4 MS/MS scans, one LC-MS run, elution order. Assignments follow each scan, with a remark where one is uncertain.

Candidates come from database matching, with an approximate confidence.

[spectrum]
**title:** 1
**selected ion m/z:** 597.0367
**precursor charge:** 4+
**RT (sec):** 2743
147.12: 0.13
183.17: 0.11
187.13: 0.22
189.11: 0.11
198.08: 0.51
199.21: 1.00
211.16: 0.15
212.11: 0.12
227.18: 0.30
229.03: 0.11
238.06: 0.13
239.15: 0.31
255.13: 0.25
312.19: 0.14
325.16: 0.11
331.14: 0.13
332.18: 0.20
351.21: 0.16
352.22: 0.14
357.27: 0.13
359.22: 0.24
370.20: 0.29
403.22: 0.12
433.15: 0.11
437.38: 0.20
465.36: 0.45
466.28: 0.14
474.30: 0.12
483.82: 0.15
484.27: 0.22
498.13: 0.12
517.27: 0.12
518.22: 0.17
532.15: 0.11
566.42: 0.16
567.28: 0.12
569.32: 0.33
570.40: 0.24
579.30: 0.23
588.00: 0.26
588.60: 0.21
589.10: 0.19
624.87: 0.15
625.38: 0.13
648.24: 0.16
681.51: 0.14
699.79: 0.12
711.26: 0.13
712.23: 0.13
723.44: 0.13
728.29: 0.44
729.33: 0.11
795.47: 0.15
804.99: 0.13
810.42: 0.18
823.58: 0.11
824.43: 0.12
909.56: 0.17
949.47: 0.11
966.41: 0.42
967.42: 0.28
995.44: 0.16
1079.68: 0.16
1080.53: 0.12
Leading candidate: TSQN(deam)SELNNMQDLVEDYKKK (0.25) / TSQNSELNNMQ(deam)DLVEDYKKK (0.20) / TSQNSELN(deam)NMQDLVEDYKKK (0.15) / TSQNSELNN(deam)MQDLVEDYKKK (0.15)
Too few site-determining ions to place the modification firmly.
What each peak is for the first candidate: y1 at 147.12 | b2 at 189.11 | y3 at 403.22 | y4 at 566.42 | y9(2+) at 569.32 | b6 at 648.24 | y5 at 681.51 | y6 at 810.42 | y7 at 909.56

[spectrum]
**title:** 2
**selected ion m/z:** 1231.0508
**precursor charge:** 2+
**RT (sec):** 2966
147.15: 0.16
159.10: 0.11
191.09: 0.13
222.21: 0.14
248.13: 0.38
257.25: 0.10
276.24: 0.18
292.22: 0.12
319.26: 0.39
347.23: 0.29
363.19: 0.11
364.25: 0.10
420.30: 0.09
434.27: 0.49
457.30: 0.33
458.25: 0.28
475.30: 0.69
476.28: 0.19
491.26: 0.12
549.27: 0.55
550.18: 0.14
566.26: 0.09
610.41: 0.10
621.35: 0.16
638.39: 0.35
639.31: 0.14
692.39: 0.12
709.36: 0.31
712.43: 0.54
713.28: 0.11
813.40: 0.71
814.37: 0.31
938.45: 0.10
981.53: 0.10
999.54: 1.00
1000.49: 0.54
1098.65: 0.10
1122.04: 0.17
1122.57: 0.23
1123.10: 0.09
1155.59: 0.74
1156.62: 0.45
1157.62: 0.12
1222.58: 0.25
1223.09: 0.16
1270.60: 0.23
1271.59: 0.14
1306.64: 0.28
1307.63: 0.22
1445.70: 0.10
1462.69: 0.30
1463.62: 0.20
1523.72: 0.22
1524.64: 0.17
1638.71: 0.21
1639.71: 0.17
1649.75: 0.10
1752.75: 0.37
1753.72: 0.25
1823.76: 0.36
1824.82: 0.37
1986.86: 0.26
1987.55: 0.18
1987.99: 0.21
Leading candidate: AFKQYANDN(-nh3)GVDGVWTYDDATK (0.70)
What each peak is: y1 at 147.15 | immonium W at 159.10 | a2 at 191.09 | y2 at 248.13 | y3 or a3 at 319.26 | b3 at 347.23 | y4 at 434.27 | b4-H2O at 457.30 | b4 at 475.30 | b4+i at 476.28 | y5 at 549.27 | y5+i at 550.18 | a5 at 610.41 | b5-NH3 at 621.35 | b5 at 638.39 | b5+i at 639.31 | b6-NH3 at 692.39 | b6 at 709.36 | y6 at 712.43 | y6+i at 713.28 | y7 at 813.40 | y7+i at 814.37 | b8 at 938.45 | y8-H2O at 981.53 | y8 at 999.54 | y8+i at 1000.49 | y9 at 1098.65 | y20(2+) at 1122.04 | y10 at 1155.59 | y10+i at 1156.62 | y11 at 1270.60 | y11+i at 1271.59 | b12 at 1306.64 | b12+i at 1307.63 | b14-NH3 at 1445.70 | b14 at 1462.69 | b14+i at 1463.62 | y14 at 1523.72 | y14+i at 1524.64 | y15 at 1638.71 | y15+i at 1639.71 | y16 at 1752.75 | y16+i at 1753.72 | y17 at 1823.76 | y17+i at 1824.82 | y18 at 1986.86

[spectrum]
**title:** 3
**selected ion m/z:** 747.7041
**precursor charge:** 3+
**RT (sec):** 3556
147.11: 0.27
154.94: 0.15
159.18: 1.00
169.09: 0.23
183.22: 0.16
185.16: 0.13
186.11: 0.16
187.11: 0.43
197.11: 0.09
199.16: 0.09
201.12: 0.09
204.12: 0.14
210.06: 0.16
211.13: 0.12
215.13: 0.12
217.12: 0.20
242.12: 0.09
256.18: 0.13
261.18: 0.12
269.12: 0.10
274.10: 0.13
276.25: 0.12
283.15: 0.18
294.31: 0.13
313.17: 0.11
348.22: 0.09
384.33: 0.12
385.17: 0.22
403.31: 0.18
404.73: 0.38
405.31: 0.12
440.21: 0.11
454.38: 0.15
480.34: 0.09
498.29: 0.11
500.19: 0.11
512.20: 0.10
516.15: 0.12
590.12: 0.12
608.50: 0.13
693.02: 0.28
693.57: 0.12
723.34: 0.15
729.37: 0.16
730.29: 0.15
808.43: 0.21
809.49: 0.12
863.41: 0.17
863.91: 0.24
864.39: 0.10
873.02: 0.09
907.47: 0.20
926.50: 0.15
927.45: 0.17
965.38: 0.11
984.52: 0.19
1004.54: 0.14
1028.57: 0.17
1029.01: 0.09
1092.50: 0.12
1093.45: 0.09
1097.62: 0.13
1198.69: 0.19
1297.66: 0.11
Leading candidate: SVSELPIMHQDWLN(-nh3)GKEFK (0.65) / SVSELPIMHQ(-nh3)DWLNGKEFK (0.05)
Too few site-determining ions to place the modification firmly.
What each peak is for the first candidate: y1 at 147.11 | immonium W at 159.18 | b2-H2O at 169.09 | b2 at 187.11 | b3-H2O at 256.18 | b3 at 274.10 | y2-H2O or y4(2+) at 276.25 | y2 at 294.31 | b4-H2O at 385.17 | b4 at 403.31 | y3-H2O at 405.31 | b5 at 516.15 | y5 at 608.50 | y11(2+) at 693.02 | b14-H2O(2+) at 808.43 | y14(2+) at 863.91 | y16(2+) at 984.52 | y8 at 1004.54

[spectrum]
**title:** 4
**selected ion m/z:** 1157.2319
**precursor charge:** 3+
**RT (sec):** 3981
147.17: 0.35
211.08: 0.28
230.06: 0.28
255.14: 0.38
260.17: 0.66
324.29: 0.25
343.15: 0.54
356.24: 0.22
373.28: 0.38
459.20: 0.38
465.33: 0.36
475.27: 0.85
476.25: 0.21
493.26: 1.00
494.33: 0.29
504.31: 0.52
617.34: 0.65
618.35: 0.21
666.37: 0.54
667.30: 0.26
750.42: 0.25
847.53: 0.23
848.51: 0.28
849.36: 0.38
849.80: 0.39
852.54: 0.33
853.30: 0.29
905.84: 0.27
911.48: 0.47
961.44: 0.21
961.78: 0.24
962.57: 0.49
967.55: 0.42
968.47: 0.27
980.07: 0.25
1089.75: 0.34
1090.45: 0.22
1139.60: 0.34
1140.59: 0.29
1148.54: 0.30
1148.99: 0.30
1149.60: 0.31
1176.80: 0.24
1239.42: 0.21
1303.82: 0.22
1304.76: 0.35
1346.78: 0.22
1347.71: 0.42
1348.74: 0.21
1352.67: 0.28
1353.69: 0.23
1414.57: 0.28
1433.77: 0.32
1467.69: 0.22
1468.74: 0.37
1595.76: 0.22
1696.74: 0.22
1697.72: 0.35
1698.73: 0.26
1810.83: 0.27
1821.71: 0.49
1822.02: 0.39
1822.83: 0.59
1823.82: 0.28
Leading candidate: QVLDN(-nh3)LTM(ox)EKSDLEMQYETLQEELMALKK (0.20) / Q(-nh3)VLDNLTM(ox)EKSDLEMQYETLQEELMALKK (0.15)
Too few site-determining ions to place the modification firmly.
What each peak is for the first candidate: y1 at 147.17 | b2-NH3 at 211.08 | y4(2+) at 230.06 | b3-NH3 at 324.29 | y4 at 459.20 | b6 at 666.37 | b6+i at 667.30 | b7-NH3 at 750.42 | y8 at 961.78 | y9 at 1089.75 | y11 at 1303.82 | b13-H2O at 1468.74 | y13 at 1595.76

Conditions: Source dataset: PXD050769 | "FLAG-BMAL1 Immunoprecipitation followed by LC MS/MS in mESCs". Species of origin: Mus musculus. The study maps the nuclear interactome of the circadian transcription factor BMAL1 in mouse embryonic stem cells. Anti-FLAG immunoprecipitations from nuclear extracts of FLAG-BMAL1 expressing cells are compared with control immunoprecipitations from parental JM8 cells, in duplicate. Conditions of this sample: strain: JM8 embryonic stem cells; material: nuclear extract; treatment: anti-FLAG immunoprecipitation; extract: anti-FLAG pull-down, on-bead tryptic digest. Digest: trypsin. The mass spectrometer used was LTQ Orbitrap, with HCD as the fragmentation method. Fragment masses are of low resolution, good to about 0.5 m/z.